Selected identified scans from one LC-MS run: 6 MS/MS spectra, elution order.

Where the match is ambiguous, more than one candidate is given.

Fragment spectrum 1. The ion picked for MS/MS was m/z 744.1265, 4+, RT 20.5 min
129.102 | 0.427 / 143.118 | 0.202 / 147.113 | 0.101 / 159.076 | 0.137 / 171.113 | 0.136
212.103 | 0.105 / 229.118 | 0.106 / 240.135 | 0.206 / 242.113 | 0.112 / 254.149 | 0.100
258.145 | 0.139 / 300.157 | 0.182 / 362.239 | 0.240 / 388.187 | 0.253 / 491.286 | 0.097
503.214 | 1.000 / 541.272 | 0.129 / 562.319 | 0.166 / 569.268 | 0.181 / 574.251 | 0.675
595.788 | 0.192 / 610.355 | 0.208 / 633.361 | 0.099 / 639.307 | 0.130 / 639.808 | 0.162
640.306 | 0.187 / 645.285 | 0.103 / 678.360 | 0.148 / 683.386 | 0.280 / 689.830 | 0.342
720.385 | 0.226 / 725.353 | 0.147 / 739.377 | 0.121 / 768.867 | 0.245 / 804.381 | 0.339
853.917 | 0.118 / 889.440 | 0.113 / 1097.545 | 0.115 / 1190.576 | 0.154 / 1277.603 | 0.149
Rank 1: EKLASVPSGGGGGVAVASATSGGGGGGGASAAESKK (90%)
Calculated mass: 2972.4799 Da | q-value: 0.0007 | Species: Arabidopsis thaliana | Order not fixed by the main ion series: E1-K2, L3-G13, G22-A29, S34-K35
Fragment matches: 129.10 y1-H2O, 143.12 internal-VA-CO, 147.11 y1, 159.08 internal-AS, 171.11 internal-VA, 240.14 b2-H2O, 242.11 internal-PSG, 258.15 b2, 362.24 y3, 491.29 y4, 562.32 y5, 595.79 y15^2+, 610.36 b6-H2O, 633.36 y6, 639.31 y16^2+, 639.81 y16^2+ M+1, 640.31 y16^2+ M+2, 689.83 y17^2+, 720.39 y7, 725.35 y18^2+, 768.87 y19^2+, 804.38 y20^2+, 853.92 y21^2+, 889.44 y22^2+, 1097.55 b13, 1190.58 y15, 1277.60 y16

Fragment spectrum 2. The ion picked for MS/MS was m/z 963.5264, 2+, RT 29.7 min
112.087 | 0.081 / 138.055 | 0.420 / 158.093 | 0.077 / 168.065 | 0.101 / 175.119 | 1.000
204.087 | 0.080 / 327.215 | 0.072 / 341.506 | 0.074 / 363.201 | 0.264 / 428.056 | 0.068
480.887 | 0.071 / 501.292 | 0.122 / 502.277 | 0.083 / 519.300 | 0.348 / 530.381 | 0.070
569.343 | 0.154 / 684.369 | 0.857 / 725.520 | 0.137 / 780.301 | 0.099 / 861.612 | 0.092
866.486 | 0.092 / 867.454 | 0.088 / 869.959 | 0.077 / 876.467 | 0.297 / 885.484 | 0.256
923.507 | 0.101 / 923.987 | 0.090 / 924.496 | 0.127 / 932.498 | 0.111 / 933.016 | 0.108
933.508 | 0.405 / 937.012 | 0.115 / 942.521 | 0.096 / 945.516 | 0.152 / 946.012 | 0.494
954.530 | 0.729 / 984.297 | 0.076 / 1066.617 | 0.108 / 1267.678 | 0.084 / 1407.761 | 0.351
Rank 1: IGRIEDVTPIPTDSTRR (90%)
Calculated mass: 1925.0330 Da | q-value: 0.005 | Order not fixed by the main ion series: I1-R3, I4-E5, V7-P9, I10-D13, S14-R16
Fragment matches: 112.09 immonium R-NH3, 158.09 y1-NH3, 175.12 y1, 327.22 b3, 501.29 y4-H2O, 502.28 y4-NH3, 519.30 y4, 569.34 b5, 684.37 b6, 866.49 b8-H2O, 867.45 b8-NH3, 869.96 y15-NH3^2+, 876.47 b16^2+, 945.52 y8, 954.53 p-H2O^2+, 1407.76 b13

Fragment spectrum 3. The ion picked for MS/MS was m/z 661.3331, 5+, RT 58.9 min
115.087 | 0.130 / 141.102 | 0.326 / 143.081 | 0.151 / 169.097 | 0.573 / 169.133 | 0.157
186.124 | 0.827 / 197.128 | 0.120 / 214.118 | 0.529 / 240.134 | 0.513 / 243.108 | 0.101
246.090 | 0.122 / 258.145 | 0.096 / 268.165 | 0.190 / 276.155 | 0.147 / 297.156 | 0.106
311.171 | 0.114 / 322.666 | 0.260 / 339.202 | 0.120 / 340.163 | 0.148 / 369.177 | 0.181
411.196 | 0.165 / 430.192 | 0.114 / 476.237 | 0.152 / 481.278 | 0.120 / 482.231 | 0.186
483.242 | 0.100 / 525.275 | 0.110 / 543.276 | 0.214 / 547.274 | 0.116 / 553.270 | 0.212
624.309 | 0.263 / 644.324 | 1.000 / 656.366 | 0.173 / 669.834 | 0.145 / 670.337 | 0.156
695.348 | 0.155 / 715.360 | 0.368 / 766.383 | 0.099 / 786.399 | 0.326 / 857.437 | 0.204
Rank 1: NVTDLIMNVGAGGGGGAPVAAAAPAAGGGAAAAPAAEEK (90%)
Calculated mass: 3301.6361 Da | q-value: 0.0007 | Species: Arabidopsis thaliana | Order not fixed by the main ion series: N1-V2, T3-D4, M7-A23, P24-A30, A36-E37, E38-K39
Fragment matches: 115.09 internal-AA-CO, 141.10 internal-AP-CO, 143.08 internal-AA, 169.10 internal-AP, 169.13 internal-PV-CO, 186.12 a2, 197.13 internal-PV, 214.12 b2, 240.13 internal-AAP, 243.11 internal-GAGG, 246.09 internal-MN, 258.15 y2-H2O, 268.17 internal-APV, 276.16 y2, 297.16 b3-H2O, 311.17 internal-AAAP, 322.67 y6^2+, 339.20 internal-APVA, 369.18 internal-PAAE, 411.20 internal-PAAGGG, 430.19 b4, 476.24 y4, 481.28 internal-PVAAAA, 525.28 b5-H2O, 543.28 b5, 547.27 y5, 644.32 y6, 656.37 b6, 669.83 y16^2+, 670.34 y16^2+ M+1, 715.36 y7, 786.40 y8, 857.44 y9

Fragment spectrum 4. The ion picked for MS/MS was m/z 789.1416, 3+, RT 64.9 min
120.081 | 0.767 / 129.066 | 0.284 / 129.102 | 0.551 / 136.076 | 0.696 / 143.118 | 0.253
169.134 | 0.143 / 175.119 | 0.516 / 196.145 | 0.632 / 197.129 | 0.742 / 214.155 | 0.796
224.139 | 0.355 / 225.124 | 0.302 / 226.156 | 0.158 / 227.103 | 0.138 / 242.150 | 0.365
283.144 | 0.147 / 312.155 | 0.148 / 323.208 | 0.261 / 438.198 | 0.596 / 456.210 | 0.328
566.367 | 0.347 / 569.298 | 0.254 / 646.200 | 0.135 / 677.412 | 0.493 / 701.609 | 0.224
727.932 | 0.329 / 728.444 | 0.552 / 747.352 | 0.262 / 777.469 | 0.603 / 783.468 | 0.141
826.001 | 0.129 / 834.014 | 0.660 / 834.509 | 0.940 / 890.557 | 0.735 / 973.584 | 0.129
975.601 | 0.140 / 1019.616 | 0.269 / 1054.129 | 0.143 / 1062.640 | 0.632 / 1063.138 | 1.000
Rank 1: QLSSGLLLVTGPFKINGVPLRR (90%)
Calculated mass: 2364.4005 Da | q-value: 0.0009 | Order not fixed by the main ion series: Q1-L2, G5-L6, G11-R21
Fragment matches: 120.08 immonium F, 169.13 internal-VP-CO, 175.12 y1, 197.13 internal-VP, 214.16 a2, 224.14 b2-H2O, 225.12 b2-NH3, 242.15 b2, 312.16 b3-NH3, 456.21 b5-NH3, 569.30 b6-NH3, 677.41 y12^2+, 727.93 y13^2+, 777.47 y14^2+, 783.47 p-NH3^3+, 834.01 y15^2+, 834.51 y15^2+ M+1, 890.56 y16^2+, 975.60 y18^2+, 1054.13 y20-NH3^2+, 1062.64 y20^2+, 1063.14 y20^2+ M+1

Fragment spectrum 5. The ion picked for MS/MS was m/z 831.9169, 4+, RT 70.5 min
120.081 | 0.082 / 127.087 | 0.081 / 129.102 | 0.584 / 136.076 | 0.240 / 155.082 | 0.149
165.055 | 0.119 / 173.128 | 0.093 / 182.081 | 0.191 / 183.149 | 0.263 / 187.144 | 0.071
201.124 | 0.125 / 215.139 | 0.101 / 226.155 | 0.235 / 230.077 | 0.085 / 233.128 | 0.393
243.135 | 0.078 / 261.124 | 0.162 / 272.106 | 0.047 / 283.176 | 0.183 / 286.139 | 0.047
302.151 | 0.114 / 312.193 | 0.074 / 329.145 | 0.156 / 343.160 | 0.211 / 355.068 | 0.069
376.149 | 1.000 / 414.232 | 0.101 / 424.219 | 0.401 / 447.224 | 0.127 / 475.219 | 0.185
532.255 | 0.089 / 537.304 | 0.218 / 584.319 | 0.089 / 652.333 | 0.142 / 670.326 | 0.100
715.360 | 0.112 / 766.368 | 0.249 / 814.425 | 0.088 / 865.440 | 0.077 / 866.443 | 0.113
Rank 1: GPKPGFMVEGMTLETVTPIPYDVVNDLKGGY (90%)
Calculated mass: 3323.6458 Da | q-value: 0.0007 | Order not fixed by the main ion series: G1-P2, P4-F6, E9-I19, P20-V23, K28-G30
Fragment matches: 120.08 immonium F, 127.09 a2, 136.08 immonium Y, 155.08 b2, 182.08 y1, 283.18 b3, 286.14 internal-VEG, 302.15 internal-PGF, 312.19 internal-TPI, 329.15 internal-VND, 343.16 internal-NDL, 376.15 internal-PYD, 414.23 internal-DLKG, 424.22 y4, 475.22 internal-MTLE, 532.26 internal-PGFMV, 537.30 y5, 584.32 b6, 652.33 y6, 670.33 y12^2+, 715.36 b7, 766.37 y7, 814.43 b8, 865.44 y8, 866.44 y16-H2O^2+

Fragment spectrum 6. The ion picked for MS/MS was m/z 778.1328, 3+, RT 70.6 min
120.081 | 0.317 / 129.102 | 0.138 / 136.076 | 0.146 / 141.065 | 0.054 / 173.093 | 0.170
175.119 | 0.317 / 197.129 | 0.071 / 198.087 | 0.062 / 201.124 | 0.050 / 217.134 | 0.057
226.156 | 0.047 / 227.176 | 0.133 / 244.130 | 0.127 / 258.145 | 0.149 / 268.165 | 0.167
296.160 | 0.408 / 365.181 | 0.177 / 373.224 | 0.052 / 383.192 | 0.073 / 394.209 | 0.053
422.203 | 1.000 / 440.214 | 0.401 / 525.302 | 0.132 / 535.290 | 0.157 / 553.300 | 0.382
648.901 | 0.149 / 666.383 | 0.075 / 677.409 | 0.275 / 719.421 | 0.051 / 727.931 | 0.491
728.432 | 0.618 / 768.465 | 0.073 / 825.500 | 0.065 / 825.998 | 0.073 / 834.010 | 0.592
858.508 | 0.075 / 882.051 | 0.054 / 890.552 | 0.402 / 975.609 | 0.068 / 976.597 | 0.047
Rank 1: (-17.03)-QLASGLLLVTGPFKINGVPLRR (90%)
Calculated mass: 2331.3791 Da | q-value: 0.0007 | Order not fixed by the main ion series: Q1-A3, L8-V9, P12-R21
Fragment matches: 120.08 immonium F, 175.12 y1, 197.13 a2, 201.12 internal-VT, 227.18 internal-LL, 258.15 internal-SGL, 268.17 a3, 296.16 b3, 365.18 b4-H2O, 373.22 internal-PFK, 383.19 b4, 422.20 b5-H2O, 440.21 b5, 525.30 a6, 535.29 b6-H2O, 553.30 b6, 648.90 y11^2+, 666.38 b7, 677.41 y12^2+, 719.42 y13-NH3^2+, 727.93 y13^2+, 728.43 y13^2+ M+1, 768.47 y14-H2O^2+, 825.50 y15-NH3^2+, 826.00 y15-NH3^2+ M+1, 834.01 y15^2+, 890.55 y16^2+, 975.61 y18^2+

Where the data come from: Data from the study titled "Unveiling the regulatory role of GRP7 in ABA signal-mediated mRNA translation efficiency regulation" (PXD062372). Sample: Arabidopsis thaliana. Recorded for this sample: material: seedlings, 3 days old; strain: Col-0; genotype: pACTIN2::FLAG-eL18y transgenic; extract: anti-FLAG immunoprecipitate; method: in-gel digest, nanoLC-MS/MS Q Exactive. Proteolysis: trypsin. Peptide fragmentation: HCD.